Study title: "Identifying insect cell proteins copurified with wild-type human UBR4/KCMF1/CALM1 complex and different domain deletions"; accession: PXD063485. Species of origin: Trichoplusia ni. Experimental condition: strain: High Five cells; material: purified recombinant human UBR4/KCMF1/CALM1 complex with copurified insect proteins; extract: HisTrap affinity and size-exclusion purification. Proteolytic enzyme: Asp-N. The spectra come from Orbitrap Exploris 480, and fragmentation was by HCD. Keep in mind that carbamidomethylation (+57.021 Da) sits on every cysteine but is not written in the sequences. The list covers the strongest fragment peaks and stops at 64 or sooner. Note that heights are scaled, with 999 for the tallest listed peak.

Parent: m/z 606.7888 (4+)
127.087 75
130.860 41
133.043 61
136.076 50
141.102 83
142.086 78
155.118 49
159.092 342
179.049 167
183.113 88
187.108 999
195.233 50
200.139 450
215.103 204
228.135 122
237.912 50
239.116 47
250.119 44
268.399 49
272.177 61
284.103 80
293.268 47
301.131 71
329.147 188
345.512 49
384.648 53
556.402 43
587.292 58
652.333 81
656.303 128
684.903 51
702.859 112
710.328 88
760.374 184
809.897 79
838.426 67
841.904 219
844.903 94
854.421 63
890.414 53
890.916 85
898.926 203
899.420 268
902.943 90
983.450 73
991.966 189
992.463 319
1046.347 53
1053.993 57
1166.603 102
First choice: DVNIWNYDTHSQIKRFEVC, 0.99
PTMs: only the fixed ones; Precursor mass error: -2.8 ppm; Intensity explained: 75%; Cleavages seen: 12 of 18; Taxon: Trichoplusia ni
Peak labels:
ion	m/z
y1	179.049
y5	710.328
y6	838.426
y9	1166.603
y10++	652.333
y11++	702.859
y12++	760.374
y13++	841.904
y14++	898.926
y15++	991.966
b2	215.103
b3	329.147
y14-NH3++	890.414
y15-NH3++	983.450
a2	187.108
internal NI-CO	200.139
internal NI	228.135
internal TH	239.116
internal WN	301.131
C(cam) immonium	133.043
Y immonium	136.076
W immonium	159.092
y14-NH3++ isotope	890.916
y14++ isotope	899.420
y15++ isotope	992.463